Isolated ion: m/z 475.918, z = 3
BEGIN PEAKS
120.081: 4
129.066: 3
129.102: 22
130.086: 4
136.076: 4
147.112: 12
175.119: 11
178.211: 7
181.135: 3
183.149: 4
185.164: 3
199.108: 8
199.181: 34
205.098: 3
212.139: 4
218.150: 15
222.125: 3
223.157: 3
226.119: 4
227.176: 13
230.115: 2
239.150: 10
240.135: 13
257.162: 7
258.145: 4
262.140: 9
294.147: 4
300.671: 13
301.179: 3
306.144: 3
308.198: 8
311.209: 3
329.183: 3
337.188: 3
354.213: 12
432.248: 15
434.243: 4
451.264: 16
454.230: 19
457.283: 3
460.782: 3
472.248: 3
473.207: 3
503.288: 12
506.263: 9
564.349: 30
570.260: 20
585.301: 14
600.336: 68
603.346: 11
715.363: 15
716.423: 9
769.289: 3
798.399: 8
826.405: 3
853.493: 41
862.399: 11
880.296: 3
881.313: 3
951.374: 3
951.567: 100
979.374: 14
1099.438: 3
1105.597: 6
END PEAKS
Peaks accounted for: 147.112 y1 | 262.140 y2 | 432.248 y4 | 503.288 y5 | 600.336 y6 | 300.671 y6^2 | 715.363 y7 | 862.399 y8 | 585.301 y11^2 | 257.162 b2 | 354.213 b3 | 451.264 b4 | 564.349 b5 | 826.405 b7 | 129.102 y1-H2O | 130.086 y1-NH3 | 798.399 y8-CH4SO | 1105.597 y11-CH4SO | 239.150 b2-H2O | 240.135 b2-NH3 | 120.081 b2-H2O^2 | 337.188 b3-NH3 | 434.243 b4-NH3 | 226.119 internal PAG | 308.198 internal PPI | 454.230 internal PAGLD | 473.207 internal PIM(+15.99)D | 570.260 internal PPIM(+15.99)D
Suggested sequence: KQPPIM(+15.99)DPAGLDK
Reliability: high, 99%
Chemical formula: C62H104N16O20S | Share of listed intensity explained: 51% | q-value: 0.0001 | Source protein: Succinate dehydrogenase [ubiquinone] iron-sulfur subunit, mitochondrial (LOC113494956, A0A7E5VLX4) | Position in protein: 265-277 | Protein's organism: Trichoplusia ni

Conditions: Species in the dataset: Spodoptera frugiperda and Trichoplusia ni. Recorded for this sample: strain: High Five; material: cells; extract: tryptic peptides, high pH reversed-phase prefractionated; method: MaxQuant Andromeda peak list, HCD FTMS. Enzymatic digestion was performed using trypsin. The peak lists were processed by MaxQuant, which moves fragments of known charge to their 1+ m/z.